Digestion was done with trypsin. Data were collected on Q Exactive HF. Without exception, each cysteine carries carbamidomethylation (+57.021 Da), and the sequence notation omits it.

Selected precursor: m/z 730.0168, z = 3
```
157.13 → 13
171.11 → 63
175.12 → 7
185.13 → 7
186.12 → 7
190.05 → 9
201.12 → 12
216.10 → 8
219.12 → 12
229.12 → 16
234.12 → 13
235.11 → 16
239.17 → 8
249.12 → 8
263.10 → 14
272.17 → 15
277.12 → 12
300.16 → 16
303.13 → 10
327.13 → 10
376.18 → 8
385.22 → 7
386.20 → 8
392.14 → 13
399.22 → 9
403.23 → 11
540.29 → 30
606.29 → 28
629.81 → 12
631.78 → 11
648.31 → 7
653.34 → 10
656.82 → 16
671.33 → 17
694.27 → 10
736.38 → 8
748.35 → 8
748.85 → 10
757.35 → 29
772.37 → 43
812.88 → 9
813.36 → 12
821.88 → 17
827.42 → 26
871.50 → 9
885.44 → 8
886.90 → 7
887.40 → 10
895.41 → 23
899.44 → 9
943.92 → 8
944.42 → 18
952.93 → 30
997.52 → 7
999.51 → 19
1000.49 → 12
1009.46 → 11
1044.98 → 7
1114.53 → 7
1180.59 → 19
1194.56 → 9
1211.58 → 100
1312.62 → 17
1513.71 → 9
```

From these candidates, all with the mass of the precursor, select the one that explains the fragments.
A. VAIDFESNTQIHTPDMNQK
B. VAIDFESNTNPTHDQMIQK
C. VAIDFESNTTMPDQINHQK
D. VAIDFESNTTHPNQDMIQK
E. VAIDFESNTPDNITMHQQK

Answer: E, VAIDFESNTPDNITMHQQK. Matching the b and y ions to the spectrum gives 13 for A, 15 for B, 13 for C, 13 for D and 19 for E.

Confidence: 99%
Labelled peaks:
- 157.13: internal AI-28
- 171.11: b2
- 185.13: internal AI
- 201.12: internal ID-28
- 216.10: internal NT
- 229.12: internal ID
- 235.11: internal DF-28
- 249.12: internal FE-28
- 263.10: internal DF
- 277.12: internal FE
- 300.16: internal AID
- 327.13: internal PDN
- 376.18: internal IDF
- 385.22: y3-18
- 386.20: y3-17
- 392.14: internal DFE
- 399.22: b4
- 403.23: y3
- 540.29: y4
- 606.29: y10^2
- 648.31: y11-17^2
- 656.82: y11^2
- 671.33: y5
- 748.35: y13-18^2
- 748.85: y13-17^2
- 757.35: y13^2
- 772.37: y6
- 812.88: y14-18^2
- 813.36: y14-17^2
- 821.88: y14^2
- 886.90: y15-17^2
- 887.40: y15-17^2 13C
- 895.41: y15^2
- 943.92: y16-18^2
- 944.42: y16-17^2
- 952.93: y16^2
- 999.51: y8
- 1009.46: y17^2
- 1044.98: y18^2
- 1114.53: y9
- 1194.56: y10-17
- 1211.58: y10
- 1312.62: y11
- 1513.71: y13